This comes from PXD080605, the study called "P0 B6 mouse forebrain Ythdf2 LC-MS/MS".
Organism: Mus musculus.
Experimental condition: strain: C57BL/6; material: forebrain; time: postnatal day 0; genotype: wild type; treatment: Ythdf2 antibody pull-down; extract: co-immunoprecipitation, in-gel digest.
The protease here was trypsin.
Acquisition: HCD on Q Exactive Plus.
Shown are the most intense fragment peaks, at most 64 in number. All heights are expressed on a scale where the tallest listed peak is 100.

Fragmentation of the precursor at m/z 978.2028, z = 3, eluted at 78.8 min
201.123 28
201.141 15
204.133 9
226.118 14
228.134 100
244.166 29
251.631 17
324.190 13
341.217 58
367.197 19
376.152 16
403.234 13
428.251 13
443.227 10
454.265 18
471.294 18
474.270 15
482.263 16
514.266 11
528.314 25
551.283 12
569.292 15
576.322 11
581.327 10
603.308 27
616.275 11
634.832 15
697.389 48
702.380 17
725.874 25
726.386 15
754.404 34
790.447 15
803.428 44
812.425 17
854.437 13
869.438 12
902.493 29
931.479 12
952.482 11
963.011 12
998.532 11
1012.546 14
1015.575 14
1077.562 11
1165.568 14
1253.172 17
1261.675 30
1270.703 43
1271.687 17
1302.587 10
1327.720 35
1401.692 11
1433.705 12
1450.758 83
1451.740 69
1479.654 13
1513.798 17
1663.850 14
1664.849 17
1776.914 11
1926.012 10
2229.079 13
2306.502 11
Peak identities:
471.29  y4
697.39  y6 +PE
812.43  y7 +D
998.53  y8 +K[+58.0055]
1451.74  y12
726.39  y12^2
1664.85  y14 +NV
963.01  y16^2 +FL
1012.55  y17^2 +V
1253.17  y22^2
902.49  y24^3 +IS
228.13  b2 +NL
341.22  b3 +I
428.25  b4 +S
454.27  y4-17
324.19  b3-17
403.23  GVVF internal
474.27  VFLN internal
482.26  PDLGV internal
551.28  PEPNI internal
581.33  PDLGVV internal
Leading candidate: NLISPDLGVVFLNVPENLK[+58.0055]DPEPNIK
Chance of being right: 40%
Close rivals: none in contention